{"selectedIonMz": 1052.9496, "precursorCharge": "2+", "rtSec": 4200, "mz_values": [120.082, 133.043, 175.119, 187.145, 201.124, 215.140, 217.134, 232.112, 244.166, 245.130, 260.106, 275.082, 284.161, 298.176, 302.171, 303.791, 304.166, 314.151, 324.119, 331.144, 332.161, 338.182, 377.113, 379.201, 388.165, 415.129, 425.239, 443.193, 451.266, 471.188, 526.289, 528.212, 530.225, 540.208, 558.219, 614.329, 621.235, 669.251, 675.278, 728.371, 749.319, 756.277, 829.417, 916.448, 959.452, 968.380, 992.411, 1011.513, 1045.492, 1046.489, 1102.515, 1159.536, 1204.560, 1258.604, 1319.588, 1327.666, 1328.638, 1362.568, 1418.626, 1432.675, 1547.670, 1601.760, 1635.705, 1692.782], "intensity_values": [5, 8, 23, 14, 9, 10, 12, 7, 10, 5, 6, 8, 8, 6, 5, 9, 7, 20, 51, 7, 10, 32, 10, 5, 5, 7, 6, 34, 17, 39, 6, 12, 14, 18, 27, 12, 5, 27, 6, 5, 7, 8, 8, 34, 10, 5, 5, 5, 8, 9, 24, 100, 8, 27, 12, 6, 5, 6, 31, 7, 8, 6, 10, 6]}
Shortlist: {"(pyro)-QDPFSEC(cam)VGGESTNYIYR": "99%"}
PTMs: cyclisation to pyroglutamate on the N-terminus and carbamidomethylation on C7; Molecular formula: C91H129N23O33S; Monoisotopic mass: 2103.8844 Da; Mass error: +0.1 ppm; Share of listed intensity explained: 72%; Bonds covered: 15 of 17; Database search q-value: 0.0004; Order not fixed by the main ion series: Q1-P3
Ion assignments: 175.119 y1, 338.182 y2, 451.266 y3, 614.329 y4, 728.371 y5, 829.417 y6, 916.448 y7, 1045.492 y8, 1102.515 y9, 1159.536 y10, 1258.604 y11, 1418.626 y12, 1547.670 y13, 324.119 b3, 471.188 b4, 558.219 b5, 540.208 b5-H2O, 669.251 b6-H2O, 443.193 a4, 530.225 a5, 217.134 internal-PF-CO, 232.112 internal-C(cam)V-CO, 245.130 internal-PF, 260.106 internal-C(cam)V, 314.151 internal-PFS-H2O, 332.161 internal-PFS, 377.113 internal-SEC(cam), 621.235 internal-PFSEC(cam), 120.082 Imm-F, 133.043 Imm-C(cam), 1046.489 y8 isotope

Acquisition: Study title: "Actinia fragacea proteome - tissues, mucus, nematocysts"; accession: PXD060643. The origin of the sample is Actinia fragacea. SDT lysis with sonication (tissues homogenised), FASP with trypsin digestion, C18 desalting; nano-LC-MS/MS on PepMap C18 column, Q Exactive HF, positive mode, data-dependent top-15 acquisition. The sample: extract: SDT buffer protein extract, trypsin digest. For digestion, trypsin was used. MS instrument: Q Exactive HF | fragmentation: HCD.